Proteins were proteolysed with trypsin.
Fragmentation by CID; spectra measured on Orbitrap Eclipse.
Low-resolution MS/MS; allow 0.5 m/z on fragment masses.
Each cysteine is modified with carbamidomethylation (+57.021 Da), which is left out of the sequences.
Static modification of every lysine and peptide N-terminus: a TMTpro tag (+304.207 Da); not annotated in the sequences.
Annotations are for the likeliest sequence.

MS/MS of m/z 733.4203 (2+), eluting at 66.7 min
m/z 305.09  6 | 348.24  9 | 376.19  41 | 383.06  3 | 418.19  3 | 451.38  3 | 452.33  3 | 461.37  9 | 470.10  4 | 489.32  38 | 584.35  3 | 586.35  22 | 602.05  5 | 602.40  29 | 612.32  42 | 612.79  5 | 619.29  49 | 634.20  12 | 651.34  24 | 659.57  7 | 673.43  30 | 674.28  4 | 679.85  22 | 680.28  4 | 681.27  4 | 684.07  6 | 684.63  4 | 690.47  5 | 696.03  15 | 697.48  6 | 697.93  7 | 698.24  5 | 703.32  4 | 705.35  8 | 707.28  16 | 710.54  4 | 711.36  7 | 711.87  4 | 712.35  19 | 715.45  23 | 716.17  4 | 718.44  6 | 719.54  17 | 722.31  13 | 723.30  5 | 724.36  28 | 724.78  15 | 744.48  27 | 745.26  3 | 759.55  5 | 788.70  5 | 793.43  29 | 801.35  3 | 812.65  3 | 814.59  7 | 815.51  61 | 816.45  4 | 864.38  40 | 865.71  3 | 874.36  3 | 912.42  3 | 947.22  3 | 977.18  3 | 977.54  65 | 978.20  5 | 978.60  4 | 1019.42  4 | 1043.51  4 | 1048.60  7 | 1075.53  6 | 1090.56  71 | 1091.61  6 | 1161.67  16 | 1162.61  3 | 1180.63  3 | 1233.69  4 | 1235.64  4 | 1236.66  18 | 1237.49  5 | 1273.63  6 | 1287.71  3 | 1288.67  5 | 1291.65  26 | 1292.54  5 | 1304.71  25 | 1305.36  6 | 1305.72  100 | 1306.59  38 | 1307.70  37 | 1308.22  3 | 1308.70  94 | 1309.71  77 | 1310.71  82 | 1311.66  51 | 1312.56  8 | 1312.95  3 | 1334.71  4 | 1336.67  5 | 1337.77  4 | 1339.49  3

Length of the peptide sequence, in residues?
Residues: 11.

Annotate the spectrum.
{"1090.56": "y10", "977.54": "y9", "815.51": "b6", "376.19": "b1", "864.38": "y8", "489.32": "b2", "673.43": "b4", "793.43": "y7", "602.40": "b3", "724.36": "parent-H2O(2+)", "744.48": "b5", "1291.65": "b10", "651.34": "y5", "722.31": "y6", "634.20": "y5-NH3", "348.24": "a1", "461.37": "a2", "705.35": "y6-NH3", "1075.53": "b8", "1273.63": "b10-H2O", "1091.61": "y10 M+1", "723.30": "y6 M+1", "1292.54": "b10 M+1", "816.45": "b6 M+1", "674.28": "b4 M+1", "584.35": "b3-H2O"}

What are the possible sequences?
* AILAAAPYSER [99%]

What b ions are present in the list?
b1, b2, b3, b4, b5, b6, b8 and b10.

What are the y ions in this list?
y5, y6, y7, y8, y9 and y10.

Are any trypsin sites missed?
No, none.

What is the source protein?
Dienelactone hydrolase family (KY5_2047c, A0A291Q6E7), residues 63 to 73.